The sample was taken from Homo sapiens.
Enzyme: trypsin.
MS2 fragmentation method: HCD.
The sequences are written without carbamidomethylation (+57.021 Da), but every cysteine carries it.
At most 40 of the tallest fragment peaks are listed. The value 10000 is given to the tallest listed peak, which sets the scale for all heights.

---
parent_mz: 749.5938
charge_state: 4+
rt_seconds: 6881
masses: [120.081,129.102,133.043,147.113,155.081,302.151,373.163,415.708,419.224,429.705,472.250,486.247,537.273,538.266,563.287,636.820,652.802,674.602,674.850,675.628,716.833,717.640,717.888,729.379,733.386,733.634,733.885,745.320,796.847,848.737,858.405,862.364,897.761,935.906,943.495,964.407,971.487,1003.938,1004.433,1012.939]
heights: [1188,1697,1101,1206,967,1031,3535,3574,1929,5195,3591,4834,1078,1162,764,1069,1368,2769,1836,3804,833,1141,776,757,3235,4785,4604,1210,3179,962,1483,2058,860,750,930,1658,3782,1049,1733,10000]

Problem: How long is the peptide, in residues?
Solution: Residue count: 27.

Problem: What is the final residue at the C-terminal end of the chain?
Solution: Lysine (K)

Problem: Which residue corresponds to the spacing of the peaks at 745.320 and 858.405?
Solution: gap=113.085; residue=leucine or isoleucine (L/I); residue mass=113.084

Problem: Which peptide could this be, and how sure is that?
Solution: GSCFHRIIPGFMCQGGDFTRHN[Deamidated]GTGGK, 90%

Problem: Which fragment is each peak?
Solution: imm. F = 120.081 | y(1)-H2O = 129.102 | imm. C(cam) = 133.043 | y(1) = 147.113 | internal PG = 155.081 | internal PGF = 302.151 | b(6)++ = 373.163 | y(5) = 419.224 | b(7)++ = 429.705 | b(8)++ = 486.247 | y(10)++ = 538.266 | b(10)++ = 563.287 | b(11)++ = 636.820 | y(13)++ = 652.802 | y(19)+++ = 675.628 | y(14)++ = 716.833 | b(6) = 745.320 | y(15)++ = 796.847 | y(23)+++ = 848.737 | b(7) = 858.405 | y(16)++ = 862.364 | y(24)+++ = 897.761 | y(17)++ = 935.906 | a(8) = 943.495 | y(18)++ = 964.407 | b(8) = 971.487 | y(19)-H2O++ = 1003.938 | y(19)-NH3++ = 1004.433 | y(19)++ = 1012.939

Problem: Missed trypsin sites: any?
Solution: The enzyme failed to cut after R6 and R20, giving a count of 2.

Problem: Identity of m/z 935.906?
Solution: The signal at m/z 935.906 corresponds to y(17)++, namely the last 17 residues (FMCQGGDFTRHNGTGGK), charge 2+.